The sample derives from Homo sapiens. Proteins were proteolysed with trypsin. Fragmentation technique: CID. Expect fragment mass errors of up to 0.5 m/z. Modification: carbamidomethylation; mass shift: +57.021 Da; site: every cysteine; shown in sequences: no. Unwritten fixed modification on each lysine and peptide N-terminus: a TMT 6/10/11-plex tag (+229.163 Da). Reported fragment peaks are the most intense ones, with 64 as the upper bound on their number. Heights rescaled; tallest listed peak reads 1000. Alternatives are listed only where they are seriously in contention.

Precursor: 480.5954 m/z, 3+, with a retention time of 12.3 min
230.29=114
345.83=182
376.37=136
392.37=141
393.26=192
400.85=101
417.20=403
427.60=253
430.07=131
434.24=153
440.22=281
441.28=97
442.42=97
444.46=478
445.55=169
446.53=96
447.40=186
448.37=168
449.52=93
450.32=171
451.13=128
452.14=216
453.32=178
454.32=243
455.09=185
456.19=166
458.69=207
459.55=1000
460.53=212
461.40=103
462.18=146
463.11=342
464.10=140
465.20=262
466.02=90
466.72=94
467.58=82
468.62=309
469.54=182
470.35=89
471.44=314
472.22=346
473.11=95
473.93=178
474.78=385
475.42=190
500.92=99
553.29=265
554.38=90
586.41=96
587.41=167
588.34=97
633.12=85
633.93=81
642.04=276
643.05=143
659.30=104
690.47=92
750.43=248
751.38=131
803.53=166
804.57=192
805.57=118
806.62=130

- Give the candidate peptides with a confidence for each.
  ANTAYHLHQR
Posterior probability: 98%
Competing matches: none close

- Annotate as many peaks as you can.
  440.22 (y3), 553.29 (y4), 690.47 (y5), 345.83 (y5²⁺), 463.11 (y7²⁺), 587.41 (b4), 750.43 (b5), 444.46 (b6²⁺), 500.92 (b7²⁺), 474.78 (precursor-H2O³⁺), 441.28 (y3 M+1), 554.38 (y4 M+1), 751.38 (b5 M+1)

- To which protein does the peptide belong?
  Erbin (ERBIN, Q96RT1), residues 1038 to 1047.

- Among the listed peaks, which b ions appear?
  b4, b5, b6 and b7.

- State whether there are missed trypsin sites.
  There are none.

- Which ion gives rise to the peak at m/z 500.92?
  What appears at m/z 500.92 is b7²⁺, namely the first 7 residues (ANTAYHL), charge 2+.